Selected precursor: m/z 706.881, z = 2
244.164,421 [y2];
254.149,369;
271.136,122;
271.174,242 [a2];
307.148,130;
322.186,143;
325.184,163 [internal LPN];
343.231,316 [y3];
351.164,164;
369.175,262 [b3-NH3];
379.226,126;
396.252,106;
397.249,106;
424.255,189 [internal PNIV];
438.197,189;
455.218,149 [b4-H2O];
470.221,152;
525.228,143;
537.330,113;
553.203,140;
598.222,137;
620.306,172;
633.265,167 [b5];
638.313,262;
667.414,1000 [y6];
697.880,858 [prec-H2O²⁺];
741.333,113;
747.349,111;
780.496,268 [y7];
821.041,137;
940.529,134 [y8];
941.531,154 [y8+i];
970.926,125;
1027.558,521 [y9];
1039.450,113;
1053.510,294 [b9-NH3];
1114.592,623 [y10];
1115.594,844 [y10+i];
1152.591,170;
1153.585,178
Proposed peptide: [+57.0215]-QLSSC[+57.0215]LPNIVPK
Est. probability: 70%
Other possibilities: none of these (prob. 30%)
Neutral mass: 1411.747 Da

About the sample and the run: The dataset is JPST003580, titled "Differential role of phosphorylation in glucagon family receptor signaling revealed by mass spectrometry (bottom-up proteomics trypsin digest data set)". Source species: Homo sapiens. Experimental condition: strain: FreeStyle 293-F; material: cells; treatment: biotinylated GCGR agonist; dose: 1 µM; time: 10 min. The protein sample was treated with trypsin for digestion.